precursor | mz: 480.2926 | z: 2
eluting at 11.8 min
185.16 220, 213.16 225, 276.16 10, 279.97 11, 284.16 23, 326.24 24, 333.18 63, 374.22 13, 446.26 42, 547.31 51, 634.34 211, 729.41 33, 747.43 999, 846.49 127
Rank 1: IVLSTLGEK, probability 0.99
Mods: none
Molecular formula: C43H78N10O14
Precursor mass error: +0.8 ppm
Measured neutral mass: 958.571 Da
Peaks accounted for: y7 at 747.43; b2 at 213.16; a2 at 185.16; y6 at 634.34; y8 at 846.49; y3 at 333.18; y5 at 547.31; y4 at 446.26; y7-18 at 729.41; b3 at 326.24; y7^2 at 374.22; y2 at 276.16

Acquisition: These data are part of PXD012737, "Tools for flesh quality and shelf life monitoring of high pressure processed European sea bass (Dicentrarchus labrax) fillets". Species sampled: Dicentrarchus labrax. The peptides result from digestion with trypsin. These spectra were measured on TripleTOF 5600.